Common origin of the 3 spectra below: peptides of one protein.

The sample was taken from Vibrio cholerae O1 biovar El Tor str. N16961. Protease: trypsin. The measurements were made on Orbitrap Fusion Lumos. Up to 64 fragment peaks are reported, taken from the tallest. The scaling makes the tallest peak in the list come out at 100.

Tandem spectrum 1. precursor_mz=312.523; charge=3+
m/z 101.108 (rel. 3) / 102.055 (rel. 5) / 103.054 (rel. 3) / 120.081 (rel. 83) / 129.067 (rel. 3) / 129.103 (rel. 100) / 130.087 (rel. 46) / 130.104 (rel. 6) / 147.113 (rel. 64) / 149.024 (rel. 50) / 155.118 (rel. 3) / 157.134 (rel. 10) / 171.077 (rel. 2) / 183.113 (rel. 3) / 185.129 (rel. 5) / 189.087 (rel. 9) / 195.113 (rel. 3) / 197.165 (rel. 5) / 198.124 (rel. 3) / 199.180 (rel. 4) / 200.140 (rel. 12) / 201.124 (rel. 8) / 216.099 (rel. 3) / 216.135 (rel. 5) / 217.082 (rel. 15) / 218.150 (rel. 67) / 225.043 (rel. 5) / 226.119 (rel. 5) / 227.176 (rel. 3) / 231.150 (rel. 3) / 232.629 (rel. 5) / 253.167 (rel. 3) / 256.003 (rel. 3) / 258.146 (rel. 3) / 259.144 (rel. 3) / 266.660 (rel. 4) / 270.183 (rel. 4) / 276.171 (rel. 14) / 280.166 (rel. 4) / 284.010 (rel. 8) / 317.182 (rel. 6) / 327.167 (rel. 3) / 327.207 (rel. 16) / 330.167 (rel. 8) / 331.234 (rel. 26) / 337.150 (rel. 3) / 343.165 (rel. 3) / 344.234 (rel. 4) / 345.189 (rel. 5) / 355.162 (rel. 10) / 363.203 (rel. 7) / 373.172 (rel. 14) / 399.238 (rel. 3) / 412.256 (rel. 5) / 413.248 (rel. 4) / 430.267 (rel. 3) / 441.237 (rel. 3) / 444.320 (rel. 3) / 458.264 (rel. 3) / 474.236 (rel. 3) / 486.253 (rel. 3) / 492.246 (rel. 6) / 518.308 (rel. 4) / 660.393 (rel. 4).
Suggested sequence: FKSELLAK [0.99]
Marked peaks:
m/z 101.108 (rel. 3) (K immonium) / 102.055 (rel. 5) (E immonium) / 103.054 (rel. 3) (?) / 120.081 (rel. 83) (F immonium) / 129.067 (rel. 3) (?) / 129.103 (rel. 100) (y1-H2O) / 130.087 (rel. 46) (y1-NH3) / 130.104 (rel. 6) (y1-H2O M+1) / 147.113 (rel. 64) (y1) / 149.024 (rel. 50) (?) / 155.118 (rel. 3) (?) / 157.134 (rel. 10) (int LA-CO) / 171.077 (rel. 2) (?) / 183.113 (rel. 3) (?) / 185.129 (rel. 5) (int LA) / 189.087 (rel. 9) (int SE-CO) / 195.113 (rel. 3) (?) / 197.165 (rel. 5) (?) / 198.124 (rel. 3) (int KS-H2O) / 199.180 (rel. 4) (int LL-CO) / 200.140 (rel. 12) (y2-H2O) / 201.124 (rel. 8) (y2-NH3) / 216.099 (rel. 3) (?) / 216.135 (rel. 5) (int KS) / 217.082 (rel. 15) (int SE) / 218.150 (rel. 67) (y2) / 225.043 (rel. 5) (?) / 226.119 (rel. 5) (?) / 227.176 (rel. 3) (int LL) / 231.150 (rel. 3) (?) / 232.629 (rel. 5) (?) / 253.167 (rel. 3) (?) / 256.003 (rel. 3) (?) / 258.146 (rel. 3) (?) / 259.144 (rel. 3) (b2-NH3) / 266.660 (rel. 4) (?) / 270.183 (rel. 4) (?) / 276.171 (rel. 14) (b2) / 280.166 (rel. 4) (?) / 284.010 (rel. 8) (?) / 317.182 (rel. 6) (?) / 327.167 (rel. 3) (?) / 327.207 (rel. 16) (?) / 330.167 (rel. 8) (int SEL) / 331.234 (rel. 26) (y3) / 337.150 (rel. 3) (?) / 343.165 (rel. 3) (?) / 344.234 (rel. 4) (?) / 345.189 (rel. 5) (b3-H2O) / 355.162 (rel. 10) (?) / 363.203 (rel. 7) (b3) / 373.172 (rel. 14) (?) / 399.238 (rel. 3) (?) / 412.256 (rel. 5) (?) / 413.248 (rel. 4) (?) / 430.267 (rel. 3) (?) / 441.237 (rel. 3) (?) / 444.320 (rel. 3) (y4) / 458.264 (rel. 3) (int KSEL) / 474.236 (rel. 3) (b4-H2O) / 486.253 (rel. 3) (?) / 492.246 (rel. 6) (b4) / 518.308 (rel. 4) (?) / 660.393 (rel. 4) (y6).

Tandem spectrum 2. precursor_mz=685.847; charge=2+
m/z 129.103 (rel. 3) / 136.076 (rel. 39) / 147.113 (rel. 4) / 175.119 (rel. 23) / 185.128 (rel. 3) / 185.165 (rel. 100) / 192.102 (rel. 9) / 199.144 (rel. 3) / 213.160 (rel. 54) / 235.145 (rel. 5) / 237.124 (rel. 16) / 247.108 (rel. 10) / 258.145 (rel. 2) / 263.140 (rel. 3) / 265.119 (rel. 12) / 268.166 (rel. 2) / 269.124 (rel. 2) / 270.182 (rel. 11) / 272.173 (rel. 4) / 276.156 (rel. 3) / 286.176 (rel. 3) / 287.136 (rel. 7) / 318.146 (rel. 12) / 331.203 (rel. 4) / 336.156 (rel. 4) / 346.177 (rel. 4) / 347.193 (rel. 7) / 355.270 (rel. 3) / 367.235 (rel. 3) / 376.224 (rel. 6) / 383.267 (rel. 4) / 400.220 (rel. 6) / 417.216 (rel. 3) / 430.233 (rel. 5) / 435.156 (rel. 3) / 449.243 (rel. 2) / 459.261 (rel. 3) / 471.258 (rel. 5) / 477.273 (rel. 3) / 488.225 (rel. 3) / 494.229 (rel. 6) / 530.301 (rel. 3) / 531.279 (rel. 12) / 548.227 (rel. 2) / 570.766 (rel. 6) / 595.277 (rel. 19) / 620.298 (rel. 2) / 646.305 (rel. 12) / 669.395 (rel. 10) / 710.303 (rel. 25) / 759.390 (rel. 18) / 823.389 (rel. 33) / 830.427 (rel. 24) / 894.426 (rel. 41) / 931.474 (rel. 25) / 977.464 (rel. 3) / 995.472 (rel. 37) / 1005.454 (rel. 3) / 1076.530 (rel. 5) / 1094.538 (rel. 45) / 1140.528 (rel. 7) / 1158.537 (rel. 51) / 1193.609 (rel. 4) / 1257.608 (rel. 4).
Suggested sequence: IVYTALDTM[Oxidation]AEK [0.99]
Marked peaks:
m/z 129.103 (rel. 3) (y1-H2O) / 136.076 (rel. 39) (Y immonium) / 147.113 (rel. 4) (y1) / 175.119 (rel. 23) (?) / 185.128 (rel. 3) (int AL) / 185.165 (rel. 100) (a2) / 192.102 (rel. 9) (?) / 199.144 (rel. 3) (?) / 213.160 (rel. 54) (b2) / 235.145 (rel. 5) (int VY-CO) / 237.124 (rel. 16) (int YT-CO) / 247.108 (rel. 10) (int YT-H2O) / 258.145 (rel. 2) (y2-H2O) / 263.140 (rel. 3) (int VY) / 265.119 (rel. 12) (int YT) / 268.166 (rel. 2) (int TAL-H2O) / 269.124 (rel. 2) (?) / 270.182 (rel. 11) (?) / 272.173 (rel. 4) (?) / 276.156 (rel. 3) (y2) / 286.176 (rel. 3) (int TAL) / 287.136 (rel. 7) (?) / 318.146 (rel. 12) (int YTA-H2O) / 331.203 (rel. 4) (?) / 336.156 (rel. 4) (int YTA) / 346.177 (rel. 4) (?) / 347.193 (rel. 7) (y3) / 355.270 (rel. 3) (?) / 367.235 (rel. 3) (?) / 376.224 (rel. 6) (b3) / 383.267 (rel. 4) (?) / 400.220 (rel. 6) (?) / 417.216 (rel. 3) (?) / 430.233 (rel. 5) (y4-CH4SO) / 435.156 (rel. 3) (int DTM[Oxidation]A) / 449.243 (rel. 2) (int YTAL) / 459.261 (rel. 3) (b4-H2O) / 471.258 (rel. 5) (?) / 477.273 (rel. 3) (b4) / 488.225 (rel. 3) (?) / 494.229 (rel. 6) (y4) / 530.301 (rel. 3) (b5-H2O) / 531.279 (rel. 12) (y5-CH4SO) / 548.227 (rel. 2) (?) / 570.766 (rel. 6) (y10-H2O²⁺) / 595.277 (rel. 19) (y5) / 620.298 (rel. 2) (y11-H2O²⁺) / 646.305 (rel. 12) (y6-CH4SO) / 669.395 (rel. 10) (?) / 710.303 (rel. 25) (y6) / 759.390 (rel. 18) (y7-CH4SO) / 823.389 (rel. 33) (y7) / 830.427 (rel. 24) (y8-CH4SO) / 894.426 (rel. 41) (y8) / 931.474 (rel. 25) (y9-CH4SO) / 977.464 (rel. 3) (y9-H2O) / 995.472 (rel. 37) (y9) / 1005.454 (rel. 3) (?) / 1076.530 (rel. 5) (?) / 1094.538 (rel. 45) (y10-CH4SO) / 1140.528 (rel. 7) (y10-H2O) / 1158.537 (rel. 51) (y10) / 1193.609 (rel. 4) (y11-CH4SO) / 1257.608 (rel. 4) (y11).

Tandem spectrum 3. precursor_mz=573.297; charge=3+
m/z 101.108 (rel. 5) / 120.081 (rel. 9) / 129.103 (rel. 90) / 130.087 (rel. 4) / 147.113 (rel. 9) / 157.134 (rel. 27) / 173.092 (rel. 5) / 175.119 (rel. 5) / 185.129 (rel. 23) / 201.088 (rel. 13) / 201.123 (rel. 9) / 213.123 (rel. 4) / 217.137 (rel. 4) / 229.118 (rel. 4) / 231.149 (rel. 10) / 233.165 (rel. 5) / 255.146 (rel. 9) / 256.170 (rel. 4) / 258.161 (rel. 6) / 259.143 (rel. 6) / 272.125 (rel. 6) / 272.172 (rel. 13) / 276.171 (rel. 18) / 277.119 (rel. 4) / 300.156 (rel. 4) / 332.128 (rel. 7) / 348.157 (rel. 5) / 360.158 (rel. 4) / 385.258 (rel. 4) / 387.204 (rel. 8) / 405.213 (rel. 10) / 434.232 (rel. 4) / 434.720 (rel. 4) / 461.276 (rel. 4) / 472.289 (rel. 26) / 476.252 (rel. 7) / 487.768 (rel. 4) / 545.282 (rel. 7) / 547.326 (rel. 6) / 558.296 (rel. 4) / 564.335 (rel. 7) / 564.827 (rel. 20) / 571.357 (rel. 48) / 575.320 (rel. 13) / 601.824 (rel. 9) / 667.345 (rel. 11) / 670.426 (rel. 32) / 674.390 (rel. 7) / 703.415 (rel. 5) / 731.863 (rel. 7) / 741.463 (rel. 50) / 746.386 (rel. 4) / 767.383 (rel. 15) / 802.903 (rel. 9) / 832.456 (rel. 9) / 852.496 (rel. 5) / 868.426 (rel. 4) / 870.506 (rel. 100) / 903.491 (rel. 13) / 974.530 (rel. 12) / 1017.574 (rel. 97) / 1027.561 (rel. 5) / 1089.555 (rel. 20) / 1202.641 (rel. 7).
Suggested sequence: LAAEMLDAAENKGSAVK [0.95]
Marked peaks:
m/z 101.108 (rel. 5) (K immonium) / 120.081 (rel. 9) (?) / 129.103 (rel. 90) (y1-H2O) / 130.087 (rel. 4) (y1-NH3) / 147.113 (rel. 9) (y1) / 157.134 (rel. 27) (a2) / 173.092 (rel. 5) (?) / 175.119 (rel. 5) (?) / 185.129 (rel. 23) (b2) / 201.088 (rel. 13) (?) / 201.123 (rel. 9) (?) / 213.123 (rel. 4) (?) / 217.137 (rel. 4) (?) / 229.118 (rel. 4) (?) / 231.149 (rel. 10) (?) / 233.165 (rel. 5) (?) / 255.146 (rel. 9) (?) / 256.170 (rel. 4) (b3) / 258.161 (rel. 6) (?) / 259.143 (rel. 6) (?) / 272.125 (rel. 6) (int AAE) / 272.172 (rel. 13) (?) / 276.171 (rel. 18) (?) / 277.119 (rel. 4) (?) / 300.156 (rel. 4) (int LDA) / 332.128 (rel. 7) (int AEM) / 348.157 (rel. 5) (?) / 360.158 (rel. 4) (int MLD) / 385.258 (rel. 4) (?) / 387.204 (rel. 8) (?) / 405.213 (rel. 10) (?) / 434.232 (rel. 4) (?) / 434.720 (rel. 4) (?) / 461.276 (rel. 4) (y5) / 472.289 (rel. 26) (?) / 476.252 (rel. 7) (?) / 487.768 (rel. 4) (y10²⁺) / 545.282 (rel. 7) (y11²⁺) / 547.326 (rel. 6) (?) / 558.296 (rel. 4) (?) / 564.335 (rel. 7) (?) / 564.827 (rel. 20) (?) / 571.357 (rel. 48) (y6-H2O) / 575.320 (rel. 13) (?) / 601.824 (rel. 9) (y12²⁺) / 667.345 (rel. 11) (y13²⁺) / 670.426 (rel. 32) (?) / 674.390 (rel. 7) (?) / 703.415 (rel. 5) (y7) / 731.863 (rel. 7) (y14²⁺) / 741.463 (rel. 50) (?) / 746.386 (rel. 4) (?) / 767.383 (rel. 15) (y15²⁺) / 802.903 (rel. 9) (y16²⁺) / 832.456 (rel. 9) (y8) / 852.496 (rel. 5) (?) / 868.426 (rel. 4) (b9-H2O) / 870.506 (rel. 100) (?) / 903.491 (rel. 13) (y9) / 974.530 (rel. 12) (y10) / 1017.574 (rel. 97) (?) / 1027.561 (rel. 5) (?) / 1089.555 (rel. 20) (y11) / 1202.641 (rel. 7) (y12).
Probably mixed in: KFEAVVSIPR, 2+, precursor 573.34. Ions: 175.119 (y1); 272.172 (y2); 276.171 (b2); 385.258 (y3); 405.213 (b3); 472.289 (y4); 476.252 (b4); 575.320 (b5); 670.426 (y6); 674.390 (b6); 741.463 (y7); 870.506 (y8); 1017.574 (y9)

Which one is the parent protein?
Small ribosomal subunit protein uS7 (rpsG, Q9KUZ8).

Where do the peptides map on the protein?
FKSELLAK (18-25), IVYTALDTMAEK (42-53), LAAEMLDAAENKGSAVK (120-136).

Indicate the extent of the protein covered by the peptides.
covered=37; length=156 residues; coverage=24%